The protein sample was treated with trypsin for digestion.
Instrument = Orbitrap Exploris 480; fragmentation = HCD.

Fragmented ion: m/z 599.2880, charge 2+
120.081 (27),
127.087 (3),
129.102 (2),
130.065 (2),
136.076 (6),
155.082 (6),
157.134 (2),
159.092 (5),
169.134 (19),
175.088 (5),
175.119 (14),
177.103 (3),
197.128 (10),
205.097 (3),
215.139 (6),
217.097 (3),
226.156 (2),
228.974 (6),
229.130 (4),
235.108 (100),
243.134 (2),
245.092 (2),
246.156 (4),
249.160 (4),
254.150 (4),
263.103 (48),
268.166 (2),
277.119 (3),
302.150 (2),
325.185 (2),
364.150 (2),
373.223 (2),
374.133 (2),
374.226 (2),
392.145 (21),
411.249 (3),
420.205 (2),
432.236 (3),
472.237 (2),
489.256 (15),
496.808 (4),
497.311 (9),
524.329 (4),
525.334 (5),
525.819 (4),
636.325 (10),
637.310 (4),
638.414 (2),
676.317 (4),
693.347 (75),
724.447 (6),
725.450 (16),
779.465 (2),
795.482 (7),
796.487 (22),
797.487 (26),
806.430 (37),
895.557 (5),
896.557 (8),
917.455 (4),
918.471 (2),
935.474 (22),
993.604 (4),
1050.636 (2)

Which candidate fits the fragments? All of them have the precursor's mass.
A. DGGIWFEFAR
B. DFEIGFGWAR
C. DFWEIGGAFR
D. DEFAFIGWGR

Option B, DFEIGFGWAR.

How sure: 99%
Fragment assignments: 175.119 y1, 246.156 y2, 432.236 y3, 489.256 y4, 636.325 y5, 693.347 y6, 806.430 y7, 935.474 y8, 263.103 b2, 392.145 b3, 229.130 y2-NH3, 676.317 y6-NH3, 917.455 y8-H2O, 245.092 b2-H2O, 374.133 b3-H2O, 235.108 a2, 364.150 a3, 177.103 internal GF-CO, 205.097 internal GF, 215.139 internal EI-CO, 243.134 internal EI, 277.119 internal FE, 120.081 immonium F, 159.092 immonium W